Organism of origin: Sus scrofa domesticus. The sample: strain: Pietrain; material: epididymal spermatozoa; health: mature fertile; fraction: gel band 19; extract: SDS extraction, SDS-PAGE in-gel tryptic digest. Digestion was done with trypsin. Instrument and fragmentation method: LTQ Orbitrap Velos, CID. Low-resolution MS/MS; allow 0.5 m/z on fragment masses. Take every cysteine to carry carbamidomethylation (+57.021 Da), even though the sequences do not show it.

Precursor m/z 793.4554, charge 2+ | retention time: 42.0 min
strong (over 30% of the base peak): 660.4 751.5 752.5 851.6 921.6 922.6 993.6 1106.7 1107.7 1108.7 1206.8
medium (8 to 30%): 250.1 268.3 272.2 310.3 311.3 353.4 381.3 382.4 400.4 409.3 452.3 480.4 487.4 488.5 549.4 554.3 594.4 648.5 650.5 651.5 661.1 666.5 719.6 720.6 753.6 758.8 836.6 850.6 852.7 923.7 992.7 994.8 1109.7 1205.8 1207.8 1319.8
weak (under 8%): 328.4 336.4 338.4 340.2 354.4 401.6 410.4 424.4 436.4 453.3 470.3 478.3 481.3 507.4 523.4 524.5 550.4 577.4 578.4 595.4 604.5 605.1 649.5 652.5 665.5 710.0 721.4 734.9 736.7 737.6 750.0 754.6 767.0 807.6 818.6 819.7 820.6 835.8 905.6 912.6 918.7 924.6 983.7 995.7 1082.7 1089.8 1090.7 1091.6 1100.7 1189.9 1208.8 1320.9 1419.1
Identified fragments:
- b3, 268.3
- y2, 272.2
- a4, 353.4
- b4, 381.3
- y3, 400.4
- a5 or y8-H2O++, 452.3
- y4-NH3, 470.3
- b5, 480.4
- b5 13C, 481.3
- y4, 487.4
- y4 13C, 488.5
- b6-NH3, 577.4
- b6, 594.4
- b7-NH3, 648.5
- y5, 650.5
- y12++, 660.4
- b7, 665.5
- b8, 736.7
- y6, 751.5
- a9, 807.6
- b9-NH3, 818.6
- y7, 850.6
- b10-H2O, 918.7
- y8, 921.6
- y9, 992.7
- b11-NH3, 1082.7
- y10, 1106.7
- y11, 1205.8
Candidate: APVLVNAAVTYSKPR 99%
Elemental formula: C72H120N20O20
Mass error: -1.6 ppm
Bonds covered: 11 of 14
Protein match: ATP synthase F(0) complex subunit g, mitochondrial (ATP5MG, A0A287A725)
Order not fixed by the main ion series: A1-V3, P14-R15